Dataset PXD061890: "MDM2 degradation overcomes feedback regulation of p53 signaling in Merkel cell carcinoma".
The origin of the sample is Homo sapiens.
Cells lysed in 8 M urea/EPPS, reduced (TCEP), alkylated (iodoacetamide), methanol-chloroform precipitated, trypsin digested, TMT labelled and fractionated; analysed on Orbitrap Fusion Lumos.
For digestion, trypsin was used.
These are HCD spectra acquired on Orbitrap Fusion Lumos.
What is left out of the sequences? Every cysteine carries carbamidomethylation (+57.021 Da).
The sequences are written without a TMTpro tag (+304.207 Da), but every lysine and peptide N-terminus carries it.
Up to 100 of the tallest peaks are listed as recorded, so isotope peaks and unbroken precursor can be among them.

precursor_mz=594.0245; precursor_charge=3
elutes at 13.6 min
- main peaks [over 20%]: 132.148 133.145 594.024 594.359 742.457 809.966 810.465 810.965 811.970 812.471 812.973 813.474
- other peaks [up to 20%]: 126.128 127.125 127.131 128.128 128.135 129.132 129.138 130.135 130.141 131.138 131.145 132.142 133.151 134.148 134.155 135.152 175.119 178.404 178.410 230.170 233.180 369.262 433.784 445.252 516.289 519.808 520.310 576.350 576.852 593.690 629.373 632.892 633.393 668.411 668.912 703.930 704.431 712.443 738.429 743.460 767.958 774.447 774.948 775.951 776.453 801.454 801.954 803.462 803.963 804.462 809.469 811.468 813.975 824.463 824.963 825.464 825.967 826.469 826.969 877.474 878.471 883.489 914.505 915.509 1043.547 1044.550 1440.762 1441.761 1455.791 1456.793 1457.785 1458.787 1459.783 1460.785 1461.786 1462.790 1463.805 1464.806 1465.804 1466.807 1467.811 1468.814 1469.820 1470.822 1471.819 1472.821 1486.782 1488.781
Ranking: {"KEGDLIAAQAR": 0.99}
Calculated mass: 1779.0500 Da
Precursor mass error: +1.0 ppm
Matched intensity: 58%
Species: Homo sapiens
Fragment matches: 126.128 [reporter] | 127.125 [reporter] | 127.131 [reporter] | 128.128 [reporter] | 128.135 [reporter] | 129.132 [reporter] | 129.138 [reporter] | 130.135 [reporter] | 130.141 [reporter] | 131.138 [reporter] | 131.145 [reporter] | 132.142 [reporter] | 132.148 [reporter] | 133.145 [reporter] | 133.151 [reporter] | 134.148 [reporter] | 134.155 [reporter] | 135.152 [reporter] | 175.119 [y1] | 369.262 [b1^2+] | 433.784 [b2^2+] | 445.252 [y4] | 516.289 [y5] | 519.808 [b4^2+] | 520.310 [b4^2+ iso1] | 576.350 [b5^2+] | 576.852 [b5^2+ iso1] | 594.024 [p^3+] | 594.359 [p^3+ iso1] | 629.373 [y6] | 632.892 [b6^2+] | 633.393 [b6^2+ iso1] | 668.411 [b7^2+] | 668.912 [b7^2+ iso1] | 703.930 [b8^2+] | 704.431 [b8^2+ iso1] | 742.457 [y7] | 743.460 [y7 iso1] | 767.958 [b9^2+] | 914.505 [y9] | 915.509 [y9 iso1] | 1043.547 [y10] | 1044.550 [y10 iso1]